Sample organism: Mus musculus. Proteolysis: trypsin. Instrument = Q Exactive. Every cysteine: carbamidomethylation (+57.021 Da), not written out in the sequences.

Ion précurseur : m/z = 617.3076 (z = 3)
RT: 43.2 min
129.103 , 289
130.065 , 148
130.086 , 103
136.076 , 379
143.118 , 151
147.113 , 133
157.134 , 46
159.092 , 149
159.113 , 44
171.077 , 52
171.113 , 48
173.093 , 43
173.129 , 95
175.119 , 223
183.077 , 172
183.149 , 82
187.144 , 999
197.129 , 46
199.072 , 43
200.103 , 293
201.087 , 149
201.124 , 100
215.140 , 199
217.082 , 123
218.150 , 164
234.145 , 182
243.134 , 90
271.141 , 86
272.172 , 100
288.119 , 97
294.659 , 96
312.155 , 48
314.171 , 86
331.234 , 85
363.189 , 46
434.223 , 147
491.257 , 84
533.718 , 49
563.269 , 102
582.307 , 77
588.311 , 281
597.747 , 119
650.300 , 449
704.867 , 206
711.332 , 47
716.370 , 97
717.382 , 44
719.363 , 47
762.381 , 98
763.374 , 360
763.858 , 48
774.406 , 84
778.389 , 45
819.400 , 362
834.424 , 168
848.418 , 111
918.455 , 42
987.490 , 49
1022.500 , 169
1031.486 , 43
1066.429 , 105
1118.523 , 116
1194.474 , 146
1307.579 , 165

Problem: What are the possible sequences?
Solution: AQAELESVSTALSEAESK 0.99

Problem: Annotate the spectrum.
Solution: y6 = 650.300, b2 = 200.103, y1-H2O = 129.103, y2 = 234.145, b2-NH3 = 183.077, y10 = 1022.500, y8 = 834.424, y4 = 434.223, y1 = 147.113, y1-NH3 = 130.086, y5 = 563.269, int SEA = 288.119, b3 = 271.141, int AEL = 314.171, b7-H2O = 711.332, y3 = 363.189, y3-H2O^2 = 173.093

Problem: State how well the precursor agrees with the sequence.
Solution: Calc. m/z 617.3057, error +3.1 ppm.